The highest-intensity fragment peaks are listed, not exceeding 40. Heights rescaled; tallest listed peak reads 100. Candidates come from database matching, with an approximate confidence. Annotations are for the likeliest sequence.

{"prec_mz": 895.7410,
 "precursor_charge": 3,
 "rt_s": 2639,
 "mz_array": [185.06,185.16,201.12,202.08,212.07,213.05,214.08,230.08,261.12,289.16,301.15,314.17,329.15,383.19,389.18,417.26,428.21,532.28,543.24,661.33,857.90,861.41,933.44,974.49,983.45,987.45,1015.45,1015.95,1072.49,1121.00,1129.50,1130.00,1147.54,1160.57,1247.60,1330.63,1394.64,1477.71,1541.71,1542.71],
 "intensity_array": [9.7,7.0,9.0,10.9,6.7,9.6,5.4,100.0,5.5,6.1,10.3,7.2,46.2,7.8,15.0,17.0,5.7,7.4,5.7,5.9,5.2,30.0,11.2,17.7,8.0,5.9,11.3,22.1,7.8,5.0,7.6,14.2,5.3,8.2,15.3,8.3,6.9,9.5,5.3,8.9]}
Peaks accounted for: b2 230.08 | b3 329.15 | y7 861.41 | y18++ isotope 1015.95 | y8 974.49 | y3 417.26 | y10 1247.60 | y20++ isotope 1130.00 | y18++ 1015.45 | a2 202.08 | a3 301.15 | b2-NH3 213.05 | y12-CH4SO 1477.71 | y12 isotope 1542.71 | y11-CH4SO 1330.63 | y9 1160.57 | y18-CH4SO++ 983.45 | y20++ 1129.50 | y4 532.28 | internal VVD 314.17 | y11 1394.64 | b2-H2O 212.07 | y2 289.16 | y5 661.33 | b4 428.21 | b5 543.24 | y12 1541.71 | y20-NH3++ 1121.00
First choice: DNVVDIGGSDTAFM(+15.99)SWIAEEDKNR, probability 99%
Mass error: -0.5 ppm; Protein: DUF6985 domain-containing protein (Cthe_2046, A3DH24); Organism: Acetivibrio thermocellus

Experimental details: Conditions of this sample: organism: SEM1b microbial consortium (Ruminiclostridium thermocellum, Coprothermobacter proteolyticus, Methanothermobacter thermautotrophicus and others); material: cells from culture; medium: spruce cellulose medium; time: 13 h. Digest: trypsin. Setup: Q Exactive, HCD.